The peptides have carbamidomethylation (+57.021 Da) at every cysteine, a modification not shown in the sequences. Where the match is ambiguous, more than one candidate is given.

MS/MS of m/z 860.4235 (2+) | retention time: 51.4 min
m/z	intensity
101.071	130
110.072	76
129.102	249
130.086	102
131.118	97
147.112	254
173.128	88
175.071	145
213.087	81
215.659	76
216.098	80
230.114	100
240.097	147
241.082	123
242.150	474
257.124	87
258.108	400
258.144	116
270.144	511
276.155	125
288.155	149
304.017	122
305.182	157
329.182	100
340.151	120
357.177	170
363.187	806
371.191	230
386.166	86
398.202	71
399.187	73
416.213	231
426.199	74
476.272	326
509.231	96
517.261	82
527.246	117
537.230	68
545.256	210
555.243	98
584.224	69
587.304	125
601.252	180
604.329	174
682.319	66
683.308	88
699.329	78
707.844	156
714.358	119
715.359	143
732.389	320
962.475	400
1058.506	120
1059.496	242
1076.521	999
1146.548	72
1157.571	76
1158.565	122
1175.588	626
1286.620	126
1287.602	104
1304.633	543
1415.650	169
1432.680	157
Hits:
* SSIQEVNTEQQISEK (0.99)
Modified residues: none
Formula: C70H118N20O30
Calculated monoisotopic mass: 1718.8323 Da
Precursor mass error: +0.1 ppm
Explained intensity: 83%
Protein match: Flagellar hook-basal body complex protein FliE (fliE, A0AAI8MMN5)
Residues whose order the peaks leave open: T8-E9
Peak identities:
101.071: imm(Q)
129.102: y(1)-H2O
130.086: y(1)-NH3
147.112: y(1)
175.071: b(2)
216.098: internal NT
230.114: internal QE-CO
240.097: internal QE-H2O
242.150: internal IQ
257.124: internal QQ
258.108: internal QE
258.144: y(2)-H2O
270.144: b(3)-H2O
276.155: y(2)
288.155: b(3)
329.182: internal SIQ
357.177: internal QEV
363.187: y(3)
371.191: internal IQE
386.166: internal EQQ
398.202: b(4)-H2O
399.187: b(4)-NH3
416.213: b(4)
476.272: y(4)
517.261: a(5)
527.246: b(5)-H2O
545.256: b(5)
587.304: y(5)-NH3
604.329: y(5)
707.844: y(12)-H2O++
715.359: y(6)-NH3
732.389: y(6)
962.475: y(8)
1058.506: y(9)-H2O
1059.496: y(9)-NH3
1076.521: y(9)
1157.571: y(10)-H2O
1158.565: y(10)-NH3
1175.588: y(10)
1286.620: y(11)-H2O
1287.602: y(11)-NH3
1304.633: y(11)
1432.680: y(12)

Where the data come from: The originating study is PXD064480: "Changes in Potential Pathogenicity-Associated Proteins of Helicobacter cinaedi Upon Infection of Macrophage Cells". Organism(s): Helicobacter cinaedi CCUG 18818 = ATCC BAA-847. Sample conditions: strain: ATCC BAA-847. Cleaved with trypsin. Instrument of acquisition: Q Exactive HF.